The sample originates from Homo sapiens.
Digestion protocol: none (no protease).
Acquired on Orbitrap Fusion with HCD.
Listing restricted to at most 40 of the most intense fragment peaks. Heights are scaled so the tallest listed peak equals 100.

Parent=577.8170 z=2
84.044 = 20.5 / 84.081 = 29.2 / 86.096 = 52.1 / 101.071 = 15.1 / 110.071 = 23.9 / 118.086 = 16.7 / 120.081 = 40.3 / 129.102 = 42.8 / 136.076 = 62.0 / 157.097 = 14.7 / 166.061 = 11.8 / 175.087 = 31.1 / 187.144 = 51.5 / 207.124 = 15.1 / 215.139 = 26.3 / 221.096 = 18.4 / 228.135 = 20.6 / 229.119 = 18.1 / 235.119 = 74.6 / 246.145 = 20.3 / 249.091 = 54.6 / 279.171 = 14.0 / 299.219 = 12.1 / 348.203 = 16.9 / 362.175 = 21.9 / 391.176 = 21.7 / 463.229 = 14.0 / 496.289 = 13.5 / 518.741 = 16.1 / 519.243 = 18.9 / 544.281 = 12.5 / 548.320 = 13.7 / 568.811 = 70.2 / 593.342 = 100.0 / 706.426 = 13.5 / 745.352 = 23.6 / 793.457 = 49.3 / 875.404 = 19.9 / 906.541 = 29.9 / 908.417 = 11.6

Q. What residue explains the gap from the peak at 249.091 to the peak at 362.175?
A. Gap of 113.084 observed, consistent with residue mass 113.084 for leucine or isoleucine (L/I).

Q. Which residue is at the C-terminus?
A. The residue is leucine or isoleucine (L/I).

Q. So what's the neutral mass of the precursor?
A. 1153.619 Da, calculated as (m/z − 1.00728) × 2.

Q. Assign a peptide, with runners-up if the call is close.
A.
1. M(ox)TLSIPHINL (prob. 0.99)

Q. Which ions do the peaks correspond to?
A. 593.34 y5, 235.12 int. PH, 568.81 precursor-H2O++, 249.09 b2, 86.10 imm(L/I), 187.14 int. TL-CO, 793.46 y7, 906.54 y8, 215.14 int. TL, 110.07 imm(H), 362.18 b3, 228.14 y2-H2O, 246.15 y2, 221.10 a2, 229.12 y2-NH3, 348.20 int. IPH, 207.12 int. PH-CO, 706.43 y6, 496.29 y4, 544.28 b5-H2O